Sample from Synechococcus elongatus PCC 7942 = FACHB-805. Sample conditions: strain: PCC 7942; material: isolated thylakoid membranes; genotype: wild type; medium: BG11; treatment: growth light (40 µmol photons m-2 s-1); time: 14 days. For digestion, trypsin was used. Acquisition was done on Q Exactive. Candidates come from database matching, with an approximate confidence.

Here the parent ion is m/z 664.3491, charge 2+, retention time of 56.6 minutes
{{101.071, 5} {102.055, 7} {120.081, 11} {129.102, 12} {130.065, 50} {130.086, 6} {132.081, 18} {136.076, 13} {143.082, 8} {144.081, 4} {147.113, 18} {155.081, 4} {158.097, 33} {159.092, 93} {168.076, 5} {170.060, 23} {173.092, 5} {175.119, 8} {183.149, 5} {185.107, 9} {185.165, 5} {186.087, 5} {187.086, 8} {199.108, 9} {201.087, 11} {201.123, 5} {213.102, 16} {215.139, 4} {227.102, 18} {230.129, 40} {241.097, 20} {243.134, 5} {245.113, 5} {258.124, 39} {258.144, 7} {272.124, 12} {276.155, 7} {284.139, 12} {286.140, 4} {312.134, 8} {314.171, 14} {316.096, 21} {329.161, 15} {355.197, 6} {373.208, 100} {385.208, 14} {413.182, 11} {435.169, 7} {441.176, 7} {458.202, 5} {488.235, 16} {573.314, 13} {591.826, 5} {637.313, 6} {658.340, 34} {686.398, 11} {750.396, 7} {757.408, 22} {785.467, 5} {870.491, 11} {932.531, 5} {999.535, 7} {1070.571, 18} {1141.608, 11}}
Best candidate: WAAELVGLDPEK - 99%
Modifications: none; Chemical formula: C61H94N14O19; Calculated mass: 1326.6820 Da; Mass error: +1.3 ppm; Intensity explained: 61%; Bond coverage: 10 of 11; Source protein: Signal peptide peptidase A. Serine peptidase. MEROPS family S49 (Synpcc7942_1916, Q31LX3); Position in protein: 214-225; Taxon: Synechococcus elongatus; Order not shown by the fragments: G7-L8
Marked peaks:
ion	m/z
y(1)	147.11
y(2)	276.16
y(3)	373.21
y(4)	488.24
y(6)	658.34
y(7)	757.41
y(8)	870.49
y(9)	999.54
y(10)	1070.57
y(11)	1141.61
b(2)	258.12
b(3)	329.16
b(4)	458.20
y(1)-H2O	129.10
y(1)-NH3	130.09
y(2)-H2O	258.14
y(3)-H2O	355.20
a(2)	230.13
int(AA)	143.08
int(AE-CO)	173.09
int(PE-CO)	199.11
int(AE)	201.09
int(EL-CO)	215.14
int(PE)	227.10
int(EL)	243.13
int(AAE)	272.12
int(GLD)	286.14
int(AEL)	314.17
int(AAEL)	385.21
imm(E)	102.06
imm(W)	159.09